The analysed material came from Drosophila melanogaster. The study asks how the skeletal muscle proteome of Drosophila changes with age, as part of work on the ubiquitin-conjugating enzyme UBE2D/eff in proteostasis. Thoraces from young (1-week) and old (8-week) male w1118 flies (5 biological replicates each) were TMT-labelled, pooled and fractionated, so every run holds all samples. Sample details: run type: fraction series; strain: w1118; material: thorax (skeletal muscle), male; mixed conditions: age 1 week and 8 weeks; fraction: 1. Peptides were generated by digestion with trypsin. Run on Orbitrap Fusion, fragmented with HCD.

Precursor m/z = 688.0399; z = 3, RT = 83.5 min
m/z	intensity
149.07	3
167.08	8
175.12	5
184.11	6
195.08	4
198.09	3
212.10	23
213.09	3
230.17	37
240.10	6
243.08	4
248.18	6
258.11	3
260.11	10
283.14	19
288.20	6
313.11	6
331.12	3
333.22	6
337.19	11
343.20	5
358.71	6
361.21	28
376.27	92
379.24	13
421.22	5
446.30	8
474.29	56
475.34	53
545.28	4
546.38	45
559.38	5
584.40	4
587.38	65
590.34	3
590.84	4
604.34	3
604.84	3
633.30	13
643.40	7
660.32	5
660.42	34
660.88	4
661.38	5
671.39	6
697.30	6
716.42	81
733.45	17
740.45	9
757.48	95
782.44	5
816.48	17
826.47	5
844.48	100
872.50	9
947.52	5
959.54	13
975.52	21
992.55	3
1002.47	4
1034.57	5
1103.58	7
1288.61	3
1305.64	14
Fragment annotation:
y1+ +K(tmt)	376.27
y2+ +V	475.34
y3+ +A	546.38
y4+ +N	660.42
y5+ +P	757.48
y5++	379.24
y6+ +D	872.50
y7+ +S	959.54
b1+ +(tmt)-M	361.21
b2+ +I	474.29
b3+ +L	587.38
b4+ +E	716.42
b5+ +Q	844.48
b6+ +M	975.52
b7+ +Q	1103.58
b9+ +SD	1305.64
y4-NH3+	643.40
y5-NH3+	740.45
b5-H2O+	826.47
b9-NH3+	1288.61
a1+	333.22
a2+	446.30
a3+	559.38
a5+	816.48
a6+	947.52
PN-CO internal	184.11
PN internal	212.10
DP internal	213.09
EQ-H2O internal	240.10
EQ internal	258.11
QM internal	260.11
PNA internal	283.14
QSD-H2O internal	313.11
QSD internal	331.12
cleaved tag	230.17
Putative IDs:
  (tmt)-MILEQMQSDPNAVK(tmt) (almost certain)
Modified residues: a TMT 6/10/11-plex tag on the N-terminus and a TMT 6/10/11-plex tag on K14
Formula: C83[13C]8H154N20[15N]2O27S2
Monoisotopic mass: 2061.1004 Da
Precursor mass error: -1.2 ppm
Explained intensity: 85%
Bond coverage: 13 of 13
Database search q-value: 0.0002
Source protein: Stress-induced-phosphoprotein 1 (Stip1, Q9VPN5)
Precursor neutral mass: 2061.098 Da